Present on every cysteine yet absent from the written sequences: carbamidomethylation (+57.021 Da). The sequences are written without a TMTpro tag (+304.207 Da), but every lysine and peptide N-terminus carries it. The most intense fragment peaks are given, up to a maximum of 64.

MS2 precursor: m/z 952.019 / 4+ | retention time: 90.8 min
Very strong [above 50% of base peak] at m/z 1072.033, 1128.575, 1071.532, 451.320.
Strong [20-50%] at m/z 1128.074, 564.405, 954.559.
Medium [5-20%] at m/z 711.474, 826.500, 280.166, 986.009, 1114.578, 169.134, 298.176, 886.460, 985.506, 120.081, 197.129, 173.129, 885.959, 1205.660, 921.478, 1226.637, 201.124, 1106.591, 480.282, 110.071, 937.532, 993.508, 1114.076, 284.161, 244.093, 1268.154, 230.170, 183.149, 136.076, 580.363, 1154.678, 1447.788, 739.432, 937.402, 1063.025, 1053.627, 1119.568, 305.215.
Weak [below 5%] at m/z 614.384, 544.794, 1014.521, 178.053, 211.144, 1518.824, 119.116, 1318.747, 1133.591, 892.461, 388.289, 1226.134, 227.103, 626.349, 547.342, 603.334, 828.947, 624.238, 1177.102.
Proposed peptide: LESEETIVLEAHDAQGDIPVTVTVQDFLK
Estimated confidence: very strong
Formula: C157[13C]14H276N36[15N]4O56
Calculated mass: 3804.0330 Da
Share of listed intensity explained: 86%
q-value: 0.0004
Organism: Mus musculus
Order not shown by the fragments: L1-E2, S3-E5, H12-D13, G16-D17, P19-V20, T21-V22
Assignments:
m/z 110.071: H immonium
m/z 120.081: F immonium
m/z 169.134: internal PV-28
m/z 173.129: internal VT-28
m/z 183.149: internal IP-28
m/z 197.129: internal PV
m/z 201.124: internal VT
m/z 211.144: internal IP
m/z 244.093: internal QD
m/z 280.166: internal PVT-18
m/z 298.176: internal PVT
m/z 305.215: tag ion
m/z 451.320: y1
m/z 547.342: b2
m/z 564.405: y2
m/z 711.474: y3
m/z 826.500: y4
m/z 885.959: b13(2+)
m/z 886.460: b13(2+) 13C
m/z 892.461: b5
m/z 921.478: b14(2+)
m/z 937.532: y5-17
m/z 954.559: y5
m/z 985.506: b15(2+)
m/z 986.009: b15(2+) 13C
m/z 993.508: b6
m/z 1053.627: y6
m/z 1063.025: b17-17(2+)
m/z 1071.532: b17(2+)
m/z 1072.033: b17(2+) 13C
m/z 1106.591: b7
m/z 1119.568: b18-17(2+)
m/z 1128.074: b18(2+)
m/z 1128.575: b18(2+) 13C
m/z 1154.678: y7
m/z 1205.660: b8
m/z 1226.134: b20(2+)
m/z 1226.637: b20(2+) 13C
m/z 1268.154: b21-17(2+)
m/z 1318.747: b9
m/z 1447.788: b10
m/z 1518.824: b11

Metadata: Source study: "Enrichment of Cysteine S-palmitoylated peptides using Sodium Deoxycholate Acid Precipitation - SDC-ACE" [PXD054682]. The study's record names Acyrthosiphon pisum and Mus musculus. The sample: material: tissue membrane protein fraction (pooled TMT mix of six tissues); tmt channels: kidney, heart, brain, liver, brown adipose tissue, white adipose tissue (2 replicates each), tissue mixture; extract: SDC-ACE enriched de-palmitoylated peptides; method: TMTpro labelling, high pH RP fractionation, Orbitrap Exploris 480, HCD; fraction: high pH fraction 04. Enzymatic digestion was performed using trypsin. Fragmented using HCD.